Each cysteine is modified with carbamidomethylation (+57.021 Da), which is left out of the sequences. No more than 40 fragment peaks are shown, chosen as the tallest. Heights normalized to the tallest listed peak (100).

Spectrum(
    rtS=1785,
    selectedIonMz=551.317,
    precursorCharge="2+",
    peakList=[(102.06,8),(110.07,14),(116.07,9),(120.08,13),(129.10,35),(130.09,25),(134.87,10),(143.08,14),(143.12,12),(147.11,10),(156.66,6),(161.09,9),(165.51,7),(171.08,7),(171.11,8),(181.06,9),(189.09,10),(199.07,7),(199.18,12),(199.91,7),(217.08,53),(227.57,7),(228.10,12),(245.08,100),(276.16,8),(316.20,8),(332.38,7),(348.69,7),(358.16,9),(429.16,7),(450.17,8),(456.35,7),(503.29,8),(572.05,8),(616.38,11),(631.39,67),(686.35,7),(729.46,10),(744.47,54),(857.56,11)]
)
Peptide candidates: {"DELLSQIRK": 0.98}
Molecular formula: C47H84N14O16
Monoisotopic mass: 1100.6190 Da
Cleavages seen: 4 of 8
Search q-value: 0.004
From protein: Leucine-rich repeat flightless-interacting protein 2 (Lrrfip2, Q91WK0)
Location: 272-280
Taxon: Mus musculus
Assignments:
ion	m/z
Imm-E	102.06
y1-H2O	129.10
y1-NH3	130.09
y1	147.11
a2	217.08
b2	245.08
y5++	316.20
b3	358.16
y5	631.39
y6	744.47
y7	857.56

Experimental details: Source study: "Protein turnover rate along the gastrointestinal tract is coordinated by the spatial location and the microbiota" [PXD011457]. The sample was obtained from Mus musculus. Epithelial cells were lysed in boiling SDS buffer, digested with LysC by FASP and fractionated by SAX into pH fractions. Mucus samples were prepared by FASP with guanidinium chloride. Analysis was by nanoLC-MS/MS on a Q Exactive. Conditions of this sample: treatment: germ-free. MS2 fragmentation method: HCD.